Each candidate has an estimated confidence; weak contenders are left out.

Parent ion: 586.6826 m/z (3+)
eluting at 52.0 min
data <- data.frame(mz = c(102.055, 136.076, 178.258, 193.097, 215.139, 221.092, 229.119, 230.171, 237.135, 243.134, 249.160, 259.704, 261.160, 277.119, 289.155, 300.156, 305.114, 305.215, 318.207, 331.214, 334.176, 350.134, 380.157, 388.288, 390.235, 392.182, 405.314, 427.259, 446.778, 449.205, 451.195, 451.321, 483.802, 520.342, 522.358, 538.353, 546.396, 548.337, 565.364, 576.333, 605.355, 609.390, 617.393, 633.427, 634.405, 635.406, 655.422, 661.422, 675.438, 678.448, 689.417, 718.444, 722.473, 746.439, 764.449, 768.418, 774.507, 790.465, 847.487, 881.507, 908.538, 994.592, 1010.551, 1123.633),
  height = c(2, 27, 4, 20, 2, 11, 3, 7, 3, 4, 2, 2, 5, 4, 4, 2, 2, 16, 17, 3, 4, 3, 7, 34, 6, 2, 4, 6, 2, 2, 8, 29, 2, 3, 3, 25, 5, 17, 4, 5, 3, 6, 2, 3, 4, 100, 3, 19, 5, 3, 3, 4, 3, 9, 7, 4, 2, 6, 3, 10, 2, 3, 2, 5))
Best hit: GYLDK(+304.21)LEPSK(+304.21)
Assignment confidence: 0.99
Calculated monoisotopic mass: 1757.0220 Da
Precursor error: +2.2 ppm
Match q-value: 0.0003
Protein match: ATP synthase F(1) complex subunit alpha, mitochondrial (Atp5f1a, Q03265)
Protein positions: 494-503
Order not shown by the fragments: G1-Y2
Assignments: 635.41 y3; 451.32 y1; 136.08 immonium Y; 538.35 y2; 193.10 a2; 661.42 int(LDK(+304.21)); 318.21 y3 2+; 548.34 int(DK(+304.21)); 305.22 whole tag; 221.09 b2; 881.51 b5; 746.44 y4-H2O; 764.45 y4; 790.47 int(DK(+304.21)LE); 546.40 int(K(+304.21)L); 1123.63 b7; 675.44 int(K(+304.21)LE); 243.13 int(LE); 334.18 b3; 229.12 int(LD); 520.34 y2-H2O; 994.59 b6; 655.42 y6 2+; 392.18 int(YLD); 215.14 int(LE-CO); 617.39 y3-H2O; 774.51 int(LDK(+304.21)L); 449.21 b4; 102.06 immonium E

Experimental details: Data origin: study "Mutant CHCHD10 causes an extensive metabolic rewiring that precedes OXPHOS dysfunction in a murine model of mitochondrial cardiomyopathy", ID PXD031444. Organism: Mus musculus. Sample details: material: heart. The proteins were cleaved with trypsin. Tandem mass spectra were obtained on Orbitrap Fusion Lumos by means of HCD fragmentation.